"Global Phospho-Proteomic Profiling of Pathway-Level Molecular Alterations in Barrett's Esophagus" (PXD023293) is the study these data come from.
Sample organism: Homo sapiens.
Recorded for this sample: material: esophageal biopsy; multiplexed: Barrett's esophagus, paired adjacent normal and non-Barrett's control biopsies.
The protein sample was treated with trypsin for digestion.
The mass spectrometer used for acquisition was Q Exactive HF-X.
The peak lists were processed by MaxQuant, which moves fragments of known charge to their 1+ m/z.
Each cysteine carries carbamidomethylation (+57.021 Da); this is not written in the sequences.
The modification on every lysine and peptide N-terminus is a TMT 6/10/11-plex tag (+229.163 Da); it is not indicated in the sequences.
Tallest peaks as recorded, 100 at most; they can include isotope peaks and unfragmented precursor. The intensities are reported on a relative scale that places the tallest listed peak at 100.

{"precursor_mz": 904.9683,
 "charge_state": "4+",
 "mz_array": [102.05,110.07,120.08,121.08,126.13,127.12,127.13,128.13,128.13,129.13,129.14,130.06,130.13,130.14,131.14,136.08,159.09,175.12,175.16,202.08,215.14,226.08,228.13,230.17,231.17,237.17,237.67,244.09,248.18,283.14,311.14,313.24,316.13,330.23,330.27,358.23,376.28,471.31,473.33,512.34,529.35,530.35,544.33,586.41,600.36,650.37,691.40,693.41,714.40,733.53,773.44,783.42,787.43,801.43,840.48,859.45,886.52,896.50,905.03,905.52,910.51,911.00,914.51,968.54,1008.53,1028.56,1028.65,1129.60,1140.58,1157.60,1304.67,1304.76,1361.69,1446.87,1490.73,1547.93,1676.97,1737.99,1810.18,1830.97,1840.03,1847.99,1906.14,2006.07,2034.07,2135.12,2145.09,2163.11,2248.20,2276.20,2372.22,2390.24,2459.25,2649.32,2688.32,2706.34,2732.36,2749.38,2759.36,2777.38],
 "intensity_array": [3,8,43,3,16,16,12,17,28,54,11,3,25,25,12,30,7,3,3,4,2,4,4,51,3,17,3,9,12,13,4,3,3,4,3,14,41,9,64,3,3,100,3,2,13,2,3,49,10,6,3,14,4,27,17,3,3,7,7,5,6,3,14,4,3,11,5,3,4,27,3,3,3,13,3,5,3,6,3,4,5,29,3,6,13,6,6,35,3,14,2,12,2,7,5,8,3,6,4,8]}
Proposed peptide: QLENSLNEFGEKWELNSGDGAFYGPK [99%]
Intensity explained: 89%
Cleavages seen: 24 of 25
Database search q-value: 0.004
From protein: Threonine--tRNA ligase 1, cytoplasmic (TARS1, P26639)
Organism: Homo sapiens
Peak annotations: 530.35 = y(3), 473.33 = y(2), 129.13 = reporter ion, 230.17 = intact tag, 693.41 = y(4), 120.08 = immonium F, 376.28 = y(1), 2163.11 = b(14), 136.08 = immonium Y, 1847.99 = b(12), 128.13 = reporter ion, 1157.60 = b(8), 801.43 = b(5), 130.13 = reporter ion, 130.14 = reporter ion, 840.48 = y(5), 237.17 = y(2)++, 128.13 = reporter ion, 126.13 = reporter ion, 127.12 = reporter ion, 358.23 = b(1), 914.51 = b(6), 2276.20 = b(15), 783.42 = b(5)-H2O, 283.14 = FY-CO internal, 2034.07 = b(13), 600.36 = b(3), 131.14 = reporter ion, 2390.24 = b(16), 127.13 = reporter ion, 129.14 = reporter ion, 1028.56 = b(7), 714.40 = b(4), 471.31 = b(2), 244.09 = EN internal, 2706.34 = b(20), 2777.38 = b(21), 2649.32 = b(19), 159.09 = immonium W, 896.50 = b(6)-H2O, 2749.38 = a(21), 2006.07 = a(13), 2135.12 = a(14), 2145.09 = b(14)-H2O, 2688.32 = b(20)-H2O, 226.08 = EN-H2O internal, 228.13 = LN internal, 2759.36 = b(21)-H2O, 202.08 = NS internal, 1830.97 = b(12)-NH3, 330.23 = a(1), 968.54 = y(7), 1140.58 = y(9), 311.14 = FY internal, 544.33 = GEK internal, 1490.73 = b(11), 316.13 = WE internal, 773.44 = a(5), 121.08 = immonium F iso1, 512.34 = y(3)-H2O, 2248.20 = a(15), 102.05 = immonium E, 1361.69 = b(10), 1304.67 = b(9), 1008.53 = b(13)-H2O++, 231.17 = intact tag iso1, 1129.60 = b(15)-H2O++, 691.40 = FGEK internal, 886.52 = a(6), 237.67 = y(2)++ iso1, 2372.22 = b(16)-H2O, 2459.25 = b(17)-H2O